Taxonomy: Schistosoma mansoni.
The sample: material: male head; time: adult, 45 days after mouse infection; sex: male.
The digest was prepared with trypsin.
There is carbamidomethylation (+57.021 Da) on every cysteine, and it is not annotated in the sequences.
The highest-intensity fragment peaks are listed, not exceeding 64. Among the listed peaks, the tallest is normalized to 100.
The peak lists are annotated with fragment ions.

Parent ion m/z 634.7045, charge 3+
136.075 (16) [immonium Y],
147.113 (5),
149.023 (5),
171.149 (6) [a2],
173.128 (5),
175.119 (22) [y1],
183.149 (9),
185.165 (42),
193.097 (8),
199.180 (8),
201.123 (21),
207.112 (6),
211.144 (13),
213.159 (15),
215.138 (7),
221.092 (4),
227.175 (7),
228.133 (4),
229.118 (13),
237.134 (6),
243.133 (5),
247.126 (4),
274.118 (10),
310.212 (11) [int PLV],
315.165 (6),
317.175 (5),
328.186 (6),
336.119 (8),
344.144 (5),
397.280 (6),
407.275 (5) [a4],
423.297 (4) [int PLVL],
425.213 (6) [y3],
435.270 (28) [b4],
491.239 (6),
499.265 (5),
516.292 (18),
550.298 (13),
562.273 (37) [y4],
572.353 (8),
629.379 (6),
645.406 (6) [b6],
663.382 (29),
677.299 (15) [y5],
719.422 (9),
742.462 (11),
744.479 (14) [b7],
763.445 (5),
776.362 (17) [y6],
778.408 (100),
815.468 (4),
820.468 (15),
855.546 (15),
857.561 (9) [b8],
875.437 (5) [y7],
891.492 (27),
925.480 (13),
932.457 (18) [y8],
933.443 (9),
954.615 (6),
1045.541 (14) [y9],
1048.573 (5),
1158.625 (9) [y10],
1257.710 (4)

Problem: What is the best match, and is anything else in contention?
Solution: {"VVVHPLVLLGVVDHYSR": "firm"}
Probable co-eluting peptide: GYDITFGLINR (2+), giving b2 221.092, b3 336.119, y5 572.353, y6 719.422, y7 820.468, y9 1048.573